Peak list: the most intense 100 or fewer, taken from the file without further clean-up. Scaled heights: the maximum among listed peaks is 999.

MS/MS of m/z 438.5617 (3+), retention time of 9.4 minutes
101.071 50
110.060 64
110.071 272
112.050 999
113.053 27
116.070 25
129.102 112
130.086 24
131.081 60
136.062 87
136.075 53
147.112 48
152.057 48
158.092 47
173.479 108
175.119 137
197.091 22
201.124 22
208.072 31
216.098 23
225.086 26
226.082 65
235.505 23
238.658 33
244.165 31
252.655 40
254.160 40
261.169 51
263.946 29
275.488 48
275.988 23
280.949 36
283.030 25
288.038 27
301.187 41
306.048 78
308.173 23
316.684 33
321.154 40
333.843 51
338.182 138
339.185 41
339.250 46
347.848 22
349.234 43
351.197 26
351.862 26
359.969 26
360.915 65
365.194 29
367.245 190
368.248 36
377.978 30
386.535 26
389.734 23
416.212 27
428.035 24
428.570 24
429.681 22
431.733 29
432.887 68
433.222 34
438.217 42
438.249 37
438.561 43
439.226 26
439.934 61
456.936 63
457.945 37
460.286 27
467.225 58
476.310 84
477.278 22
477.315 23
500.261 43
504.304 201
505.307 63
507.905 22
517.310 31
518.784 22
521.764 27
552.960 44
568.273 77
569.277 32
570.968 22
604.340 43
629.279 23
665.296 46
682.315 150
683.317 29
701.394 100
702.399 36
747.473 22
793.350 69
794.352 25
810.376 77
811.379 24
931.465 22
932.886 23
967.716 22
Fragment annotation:
101.071  imm Q
110.071  imm H
136.075  imm Y
158.092  y1-NH3
175.119  y1
252.655  b4++
254.160  b2
308.173  b5-NH3++
316.684  b5++
321.154  y2-NH3
338.182  y2
339.185  y2 M+1
339.250  a3
349.234  b3-H2O
365.194  b6-NH3++
367.245  b3
368.248  b3 M+1
432.887  p-NH3+++
433.222  p-NH3+++ M+1
438.561  p+++
467.225  y3
476.310  a4
477.315  a4 M+1
504.304  b4
505.307  b4 M+1
568.273  y4
569.277  y4 M+1
682.315  y5
683.317  y5 M+1
793.350  y6-NH3
794.352  y6-NH3 M+1
810.376  y6
811.379  y6 M+1
Proposed sequence: RPIHQNTEYR, firm, 99%
Mods: none | Elemental formula: C56H88N20O17 | Calculated monoisotopic mass: 1312.6636 Da | Error: -0.3 ppm | Share of listed intensity explained: 40% | Backbone bonds with an ion: 8 of 9 | Protein match: Uncharacterized protein (K1I37_21205, T0BTJ8) | Location: 212-221 | Species: Alicyclobacillus acidoterrestris | Neutral mass: 1312.663 Da | Order taken from the database: R1-P2

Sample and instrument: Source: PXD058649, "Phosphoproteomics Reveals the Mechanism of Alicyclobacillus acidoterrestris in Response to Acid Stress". Organism of origin: Alicyclobacillus acidoterrestris. Peptides were generated by digestion with trypsin. The measurements used Q Exactive HF as the mass spectrometer and HCD for fragmentation.